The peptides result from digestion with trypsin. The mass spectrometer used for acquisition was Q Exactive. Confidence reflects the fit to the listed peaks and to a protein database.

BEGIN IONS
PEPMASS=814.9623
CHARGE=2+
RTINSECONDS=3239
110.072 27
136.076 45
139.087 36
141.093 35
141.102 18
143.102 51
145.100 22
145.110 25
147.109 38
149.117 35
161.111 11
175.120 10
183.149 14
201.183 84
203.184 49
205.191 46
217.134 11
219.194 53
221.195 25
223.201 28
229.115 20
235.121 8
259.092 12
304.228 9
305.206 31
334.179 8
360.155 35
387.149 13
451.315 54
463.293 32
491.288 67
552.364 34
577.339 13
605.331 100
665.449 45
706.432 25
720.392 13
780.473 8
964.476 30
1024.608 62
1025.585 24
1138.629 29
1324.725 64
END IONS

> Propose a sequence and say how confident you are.
[iTRAQ8plex]-WNPFDLTK[iTRAQ8plex]
Certainty: 99%

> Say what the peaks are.
| m/z | ion |
|---|---|
| 605.331 | b2 |
| 491.288 | b1 |
| 451.315 | y1 |
| 665.449 | y3 |
| 360.155 | internal PFD |
| 552.364 | y2 |
| 463.293 | a1 |
| 964.476 | b5 |
| 1138.629 | y7 |
| 577.339 | a2 |
| 780.473 | y4 |

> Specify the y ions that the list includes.
y1, y2, y3, y4 and y7.

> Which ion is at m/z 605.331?
The identity of the m/z 605.331 peak is b2: the first 2 residues (WN), charge 1+.

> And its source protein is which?
Catalase (cat, B9VJF7), residues 293 to 300.

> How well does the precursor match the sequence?
-5.1 ppm, based on a calculated m/z of 814.9665.